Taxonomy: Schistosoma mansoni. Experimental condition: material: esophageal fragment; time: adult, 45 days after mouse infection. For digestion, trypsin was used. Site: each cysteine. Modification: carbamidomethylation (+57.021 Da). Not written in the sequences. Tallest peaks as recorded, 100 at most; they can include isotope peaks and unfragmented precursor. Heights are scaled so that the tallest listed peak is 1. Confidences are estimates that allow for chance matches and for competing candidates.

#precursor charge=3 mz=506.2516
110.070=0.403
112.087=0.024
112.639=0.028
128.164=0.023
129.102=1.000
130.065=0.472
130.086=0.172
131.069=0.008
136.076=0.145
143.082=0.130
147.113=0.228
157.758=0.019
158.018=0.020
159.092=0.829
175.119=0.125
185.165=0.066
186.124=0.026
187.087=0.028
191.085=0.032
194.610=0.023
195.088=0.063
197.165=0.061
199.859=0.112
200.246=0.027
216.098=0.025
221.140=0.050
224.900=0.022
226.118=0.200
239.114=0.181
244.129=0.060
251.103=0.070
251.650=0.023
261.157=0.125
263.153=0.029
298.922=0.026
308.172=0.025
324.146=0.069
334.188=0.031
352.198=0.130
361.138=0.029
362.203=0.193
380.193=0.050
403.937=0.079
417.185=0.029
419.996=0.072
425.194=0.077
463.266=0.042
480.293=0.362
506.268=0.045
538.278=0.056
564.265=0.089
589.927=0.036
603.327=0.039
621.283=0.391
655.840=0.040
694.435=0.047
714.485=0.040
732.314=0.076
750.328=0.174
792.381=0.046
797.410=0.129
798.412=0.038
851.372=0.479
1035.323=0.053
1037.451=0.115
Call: KITHWTEGSDTNK - 99%
PTMs: none; Elemental formula: C65H101N19O23; Precursor mass error: +0.8 ppm; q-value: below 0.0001; Protein: Adducin related protein (G4V7X9); Residues: 516-528; Protein's organism: Schistosoma mansoni; Stretches of unproven order: K1-H4
Peak identities: y1 = 147.11 | y2 = 261.16 | y3 = 362.20 | y4²⁺ = 239.11 | y5 = 564.27 | y6 = 621.28 | y7 = 750.33 | y8 = 851.37 | y9 = 1037.45 | b4 = 480.29 | y1-H2O = 129.10 | y1-NH3 = 130.09 | y2-NH3 = 244.13 | y7-H2O = 732.31 | y8-H2O²⁺ = 417.19 | b4-NH3 = 463.27 | internal TN = 216.10 | internal HW = 324.15 | internal ITH-H2O = 334.19 | internal ITH = 352.20 | internal GSDT = 361.14 | internal THW = 425.19 | internal ITHW = 538.28 | imm H = 110.07 | imm W = 159.09